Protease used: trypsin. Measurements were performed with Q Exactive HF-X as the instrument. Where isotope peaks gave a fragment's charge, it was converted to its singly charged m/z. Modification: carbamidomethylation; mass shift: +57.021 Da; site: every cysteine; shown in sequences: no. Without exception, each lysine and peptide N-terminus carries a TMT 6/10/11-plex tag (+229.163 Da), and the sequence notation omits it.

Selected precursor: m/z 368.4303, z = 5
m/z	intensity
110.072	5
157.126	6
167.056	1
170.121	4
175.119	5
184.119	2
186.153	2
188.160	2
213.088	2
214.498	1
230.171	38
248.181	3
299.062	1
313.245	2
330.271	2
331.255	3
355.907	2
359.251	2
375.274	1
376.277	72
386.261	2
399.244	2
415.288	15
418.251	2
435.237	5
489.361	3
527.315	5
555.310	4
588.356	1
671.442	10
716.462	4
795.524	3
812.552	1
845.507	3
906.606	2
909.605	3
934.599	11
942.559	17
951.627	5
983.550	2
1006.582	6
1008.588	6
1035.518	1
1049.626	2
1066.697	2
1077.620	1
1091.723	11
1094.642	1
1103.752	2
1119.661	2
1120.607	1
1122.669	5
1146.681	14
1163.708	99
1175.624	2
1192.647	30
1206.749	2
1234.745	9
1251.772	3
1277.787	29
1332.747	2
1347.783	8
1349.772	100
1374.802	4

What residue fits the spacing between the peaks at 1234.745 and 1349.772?
The peaks are 115.027 apart, matching aspartate (D) with residue mass 115.027.

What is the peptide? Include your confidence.
#1 HAKRPDADLK 99%

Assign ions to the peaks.
  110.072 immonium H
  184.119 b1++
  213.088 int PD
  230.171 tag ion
  359.251 y1-NH3
  376.277 y1
  489.361 y2
  795.524 b3
  934.599 b4-NH3
  951.627 b4
  1146.681 b6-NH3
  1163.708 b6
  1206.749 a7
  1234.745 b7
  1332.747 b8-NH3
  1349.772 b8

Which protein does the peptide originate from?
Calnexin (CANX, P27824), residues 218 to 227.